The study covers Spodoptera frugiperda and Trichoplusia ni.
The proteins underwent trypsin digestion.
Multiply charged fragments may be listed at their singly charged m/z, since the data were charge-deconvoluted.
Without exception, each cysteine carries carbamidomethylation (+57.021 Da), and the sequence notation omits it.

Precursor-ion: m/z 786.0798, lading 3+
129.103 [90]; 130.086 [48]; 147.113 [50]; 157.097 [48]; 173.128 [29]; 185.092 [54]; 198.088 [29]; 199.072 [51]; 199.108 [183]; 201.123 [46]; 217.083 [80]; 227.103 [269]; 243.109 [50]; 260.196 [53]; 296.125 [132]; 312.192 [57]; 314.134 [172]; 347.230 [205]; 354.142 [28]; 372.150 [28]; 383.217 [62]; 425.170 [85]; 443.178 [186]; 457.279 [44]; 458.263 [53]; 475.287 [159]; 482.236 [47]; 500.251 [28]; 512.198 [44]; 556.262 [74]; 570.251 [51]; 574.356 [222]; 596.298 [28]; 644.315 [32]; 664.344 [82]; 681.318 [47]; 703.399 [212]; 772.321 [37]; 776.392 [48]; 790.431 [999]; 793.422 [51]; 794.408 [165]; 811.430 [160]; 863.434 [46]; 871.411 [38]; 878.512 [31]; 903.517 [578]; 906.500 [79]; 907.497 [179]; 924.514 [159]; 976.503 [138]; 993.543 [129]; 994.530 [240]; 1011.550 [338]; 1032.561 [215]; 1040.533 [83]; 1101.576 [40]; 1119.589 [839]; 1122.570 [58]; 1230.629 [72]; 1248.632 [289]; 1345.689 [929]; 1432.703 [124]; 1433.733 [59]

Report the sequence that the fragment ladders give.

The precursor's neutral mass is 2355.218 Da, given m/z 786.0798 and charge 3+.

Beginning at water plus a proton (19.018), read the y ions from the C-terminus:
y1 147.113: +128.095 = K
y2 260.196: +113.083 = L/I
y3 347.230: +87.034 = S
y4 475.287: +128.057 = Q
y5 574.356: +99.069 = V
y6 703.399: +129.043 = E
y7 790.431: +87.032 = S
y8 903.517: +113.086 = L/I
y9 1032.561: +129.044 = E
y10 1119.589: +87.028 = S
y11 1248.632: +129.043 = E
y12 1345.689: +97.057 = P
y13 1432.703: +87.014 = S
Whole peptide (MH+) minus the last y ion: 923.52 = residues left unassigned

The b-ion series, read from the N-terminus, with a start of 1.007 (one proton):
b2 243.109: +242.102 = maybe N + Q; order not shown
b3 372.150: +129.041 = E
b4 500.251: +128.101 = K
b 811.430: +311.179 = residues left unassigned
b 924.514: +113.084 = L/I
b 1011.550: +87.036 = S

The steps fix [gap 242.102]EK[gap 311.179]LSPESELSEVQSLK, where a mass stands for residues that they leave open. Leu and Ile weigh the same, so both are written L.

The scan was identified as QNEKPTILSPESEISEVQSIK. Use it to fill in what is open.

- QN: calculated 242.102, observed 242.102
- PTI: calculated 311.185, observed 311.179
Peptide mass: 2355.217 Da (calculated).

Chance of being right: 99%
Annotated peaks: 790.431 is y7; 1345.689 is y12; 1119.589 is y10; 903.517 is y8; 1011.550 is b9; 1248.632 is y11; 227.103 is int. PE; 994.530 is b9-NH3; 574.356 is y5; 1032.561 is y9; 703.399 is y6; 347.230 is y3; 443.178 is int. PESE; 199.108 is int. PT; 907.497 is b8-NH3; 314.134 is int. SPE; 794.408 is b7-NH3; 811.430 is b7; 475.287 is y4; 924.514 is b8; 296.125 is int. SPE-H2O; 993.543 is b9-H2O; 1432.703 is y13; 129.103 is y1-H2O; 664.344 is y12-H2O²⁺; 217.083 is int. ES; 906.500 is b8-H2O; 556.262 is int. PESEI; 1230.629 is y11-H2O; 312.192 is int. PTI; 185.092 is int. SP; 260.196 is y2; 458.263 is y4-NH3; 199.072 is int. ES-H2O; 793.422 is b7-H2O; 243.109 is b2; 147.113 is y1; 130.086 is y1-NH3; 157.097 is int. SP-CO; 482.236 is b4-H2O; 681.318 is b6-NH3; 201.123 is int. LS; 457.279 is y4-H2O; 1101.576 is y10-H2O; 173.128 is int. LS-CO; 500.251 is b4; 372.150 is b3; 354.142 is b3-H2O